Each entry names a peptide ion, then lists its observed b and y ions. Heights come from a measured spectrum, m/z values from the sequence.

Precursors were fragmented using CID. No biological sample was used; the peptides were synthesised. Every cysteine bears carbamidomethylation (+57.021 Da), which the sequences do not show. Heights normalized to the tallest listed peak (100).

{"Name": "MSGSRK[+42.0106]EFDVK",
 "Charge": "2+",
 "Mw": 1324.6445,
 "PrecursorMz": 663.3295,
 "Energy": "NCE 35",
 "mz": [1080.4779, 246.1812, 1179.5463, 818.3825, 540.7426, 508.2766, 965.4509, 554.2933, 597.8093, 361.2082, 590.2768, 519.2344, 637.3192, 689.3399, 807.4247],
 "rel_int": [100, 24, 21, 12, 7, 6, 6, 3, 3, 2, 2, 1, 1, 1, 1],
 "annotation": ["b9+", "y2+", "b10+", "b7+", "b9++", "y4+", "b8+", "y9++", "y10++", "y3+", "b10++", "b5+", "y5+", "b6+", "y6+"]}

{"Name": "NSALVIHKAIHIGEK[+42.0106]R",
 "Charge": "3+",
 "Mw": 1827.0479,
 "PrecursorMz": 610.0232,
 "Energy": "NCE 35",
 "mz": [721.9332, 592.8486, 672.3989, 598.3559, 778.4752, 531.2885, 813.9938, 649.3906, 644.3726, 547.3275, 345.2245, 742.4226, 273.1194, 781.4315, 202.0822, 386.2034, 391.2194, 485.2718, 483.2800, 467.7771, 677.9013, 857.5098, 1047.6310, 447.7614, 735.4148, 827.4754, 863.5098, 965.5527, 432.2585, 474.2671, 524.3191, 894.5156, 934.5469, 615.8569, 368.2110, 1093.6477, 237.6372, 322.6899],
 "rel_int": [100, 83, 75, 51, 48, 46, 41, 35, 33, 27, 23, 23, 22, 22, 14, 14, 14, 13, 11, 10, 9, 9, 9, 8, 8, 8, 7, 6, 5, 5, 5, 5, 5, 4, 3, 3, 2, 2],
 "annotation": ["y12++", "b11++", "y11++", "b6+", "y13++", "y4+", "y14++", "b12++", "y5+", "y9++", "y2+", "b14++", "b3+", "y6+", "b2+", "b4+", "y6++", "b5+", "y8++", "b9++", "b13++", "y15++", "b10+", "y7++", "b7+", "b15++", "b8+", "y8+", "b8++", "y3+", "b10++", "y7+", "b9+", "y10++", "b7++", "y9+", "y3++", "y5++"]}

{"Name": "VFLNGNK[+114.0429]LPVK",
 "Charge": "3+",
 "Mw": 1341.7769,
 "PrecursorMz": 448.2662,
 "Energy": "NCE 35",
 "mz": [549.3087, 622.3615, 343.2340, 247.1441, 492.2853, 228.6627, 456.3181, 435.2638, 531.2925, 598.8430, 147.1128, 360.2282, 474.2711, 500.7823, 172.1206, 246.1812, 406.7531, 698.4559, 869.5203],
 "rel_int": [100, 29, 22, 16, 11, 10, 9, 7, 4, 4, 2, 2, 2, 2, 1, 1, 1, 1, 1],
 "annotation": ["b9++", "y10++", "y3+", "b2+", "y8++", "y4++", "y4+", "y7++", "b5+", "b10++", "y1+", "b3+", "b4+", "b8++", "y3++", "y2+", "y6++", "y5+", "y7+"]}

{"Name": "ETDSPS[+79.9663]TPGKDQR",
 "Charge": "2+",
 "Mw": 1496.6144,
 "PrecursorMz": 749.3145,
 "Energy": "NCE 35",
 "mz": [700.3737, 303.1775, 576.7559, 484.7135, 533.2399],
 "rel_int": [100, 3, 2, 1, 1],
 "annotation": ["y6+", "y2+", "y10++", "y8++", "y9++"]}

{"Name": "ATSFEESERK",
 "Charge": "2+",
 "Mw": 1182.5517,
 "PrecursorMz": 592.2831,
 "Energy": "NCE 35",
 "mz": [506.2407, 777.3737, 519.2885, 648.3311, 556.7646, 1011.4742, 462.7247, 303.2139, 924.4421, 1037.4534, 389.1905, 432.2565, 665.2777, 881.3523, 536.2351, 752.3098, 260.1241, 173.0921, 407.1925, 324.6692],
 "rel_int": [100, 51, 42, 35, 34, 31, 29, 27, 25, 19, 11, 8, 8, 8, 7, 5, 4, 3, 2, 1],
 "annotation": ["y8++", "y6+", "y4+", "y5+", "y9++", "y8+", "y7++", "y2+", "y7+", "b9+", "y6++", "y3+", "b6+", "b8+", "b5+", "b7+", "b3+", "b2+", "b4+", "y5++"]}

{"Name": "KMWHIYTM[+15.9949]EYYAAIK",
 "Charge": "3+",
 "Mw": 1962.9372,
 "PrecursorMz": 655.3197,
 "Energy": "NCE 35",
 "mz": [918.4284, 852.9081, 857.4404, 553.2654, 565.3344, 696.3650, 634.7970, 728.3978, 909.4231, 583.2809, 618.7806, 554.2593, 759.8685, 859.4283, 1105.5234, 429.2238, 1004.4758, 700.3123, 430.2178, 817.3625, 480.7416, 691.3391, 1268.5868, 260.1427, 502.7415, 331.2340, 781.8440, 402.2711, 960.4760, 283.1708, 348.6862, 446.2220, 1107.5115, 223.6147, 292.1441],
 "rel_int": [100, 74, 54, 51, 43, 43, 40, 40, 40, 37, 34, 31, 29, 29, 29, 26, 26, 23, 20, 20, 17, 17, 17, 14, 14, 11, 11, 9, 9, 6, 6, 6, 6, 3, 3],
 "annotation": ["y14++", "y13++", "y7+", "y9++", "y5+", "b5+", "y10++", "y6+", "b14++", "b4+", "b9++", "b8++", "y12++", "b6+", "y9+", "y7++", "y8+", "b10++", "b6++", "b12++", "b7++", "y11++", "y10+", "b2+", "y8++", "y3+", "b11++", "y4+", "b7+", "y5++", "b5++", "b3+", "b8+", "b3++", "b4++"]}